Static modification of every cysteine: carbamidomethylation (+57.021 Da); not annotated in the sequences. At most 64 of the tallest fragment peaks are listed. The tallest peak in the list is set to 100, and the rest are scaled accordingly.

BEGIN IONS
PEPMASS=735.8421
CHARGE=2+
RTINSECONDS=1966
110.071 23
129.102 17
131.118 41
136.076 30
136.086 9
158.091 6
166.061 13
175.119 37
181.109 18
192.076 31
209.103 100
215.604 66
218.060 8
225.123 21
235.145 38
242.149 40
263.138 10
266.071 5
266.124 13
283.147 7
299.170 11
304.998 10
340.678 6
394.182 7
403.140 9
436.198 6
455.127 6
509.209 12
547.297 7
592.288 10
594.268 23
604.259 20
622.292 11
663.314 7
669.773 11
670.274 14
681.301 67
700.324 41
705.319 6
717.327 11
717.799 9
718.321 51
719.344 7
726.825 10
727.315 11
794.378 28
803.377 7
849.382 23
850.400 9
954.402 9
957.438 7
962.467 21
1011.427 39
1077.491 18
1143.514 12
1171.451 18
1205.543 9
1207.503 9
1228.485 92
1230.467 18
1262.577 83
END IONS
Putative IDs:
1. AHGQDLGEAGSCIR, probability 0.99
Elemental formula: C58H95N21O22S | Error: +1.0 ppm | Bond coverage: 9 of 13 | Neutral mass: 1469.670 Da
What each peak is: b2 at 209.103, y12 at 1262.577, y13^2 at 700.324, y1 at 175.119, y8 at 849.382, y11-H2O^2 at 594.268, immonium H at 110.071, y9 at 962.467, a2 at 181.109, y10 at 1077.491, b3 at 266.124, b5 at 509.209, precursor-NH3^2 at 727.315, b6 at 622.292, y5 at 592.288, precursor-H2O^2 at 726.825, y11 at 1205.543, y6 at 663.314, b4 at 394.182, y1-NH3 at 158.091

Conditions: Cleavage enzyme: trypsin. MS instrument: Q Exactive HF-X | fragmentation: HCD.